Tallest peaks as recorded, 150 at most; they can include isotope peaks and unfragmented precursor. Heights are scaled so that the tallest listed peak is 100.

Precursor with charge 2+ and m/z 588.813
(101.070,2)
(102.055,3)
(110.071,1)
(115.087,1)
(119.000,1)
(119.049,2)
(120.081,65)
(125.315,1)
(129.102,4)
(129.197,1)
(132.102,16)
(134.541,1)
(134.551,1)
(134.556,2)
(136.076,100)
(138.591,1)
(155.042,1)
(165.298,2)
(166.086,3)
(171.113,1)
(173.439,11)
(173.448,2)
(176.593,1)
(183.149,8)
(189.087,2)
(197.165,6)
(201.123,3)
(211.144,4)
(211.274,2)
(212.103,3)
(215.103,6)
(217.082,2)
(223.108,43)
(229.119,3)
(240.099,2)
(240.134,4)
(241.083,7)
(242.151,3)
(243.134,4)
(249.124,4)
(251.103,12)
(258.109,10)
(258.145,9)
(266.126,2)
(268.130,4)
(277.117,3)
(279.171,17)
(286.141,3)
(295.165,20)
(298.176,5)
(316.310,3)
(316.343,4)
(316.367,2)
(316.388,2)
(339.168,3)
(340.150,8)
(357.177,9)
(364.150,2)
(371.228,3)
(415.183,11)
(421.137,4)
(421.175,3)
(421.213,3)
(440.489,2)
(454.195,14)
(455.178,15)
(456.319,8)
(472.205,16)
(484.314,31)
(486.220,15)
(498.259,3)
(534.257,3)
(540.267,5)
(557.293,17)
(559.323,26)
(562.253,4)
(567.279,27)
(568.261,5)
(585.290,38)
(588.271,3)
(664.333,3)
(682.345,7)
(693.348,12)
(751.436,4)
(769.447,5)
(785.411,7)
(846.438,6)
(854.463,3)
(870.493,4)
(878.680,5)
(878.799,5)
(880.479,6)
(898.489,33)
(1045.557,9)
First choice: QEVDLPISYL [99%]
PTMs: none; Monoisotopic mass: 1175.6074 Da; Share of listed intensity explained: 40%; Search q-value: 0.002; From protein: Microtubule-associated protein 1B (MAP1B, P46821); Protein's organism: Homo sapiens; Measured neutral mass: 1175.611 Da
Fragment matches:
mz,ion
101.070,a1
102.055,immonium E
132.102,y1
136.076,immonium Y
240.099,b2-H2O
241.083,b2-NH3
258.109,b2
295.165,y2
298.176,int. PIS
339.168,b3-H2O
340.150,b3-NH3
357.177,b3
454.195,b4-H2O
455.178,b4-NH3
472.205,b4
557.293,a5
567.279,b5-H2O
568.261,b5-NH3
585.290,b5
664.333,b6-H2O
682.345,b6
Looks chimeric with: KEIIPTSEFI/2 at m/z 588.83, with b2 258.145, y2 279.171, b3 371.228, b4 484.314, y6 693.348, b7 769.447, b8 898.489, b9 1045.557

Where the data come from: The biological source of the sample is Homo sapiens. The peptides under study were measured in the absence of a protease digestion step. Recorded on Orbitrap Fusion.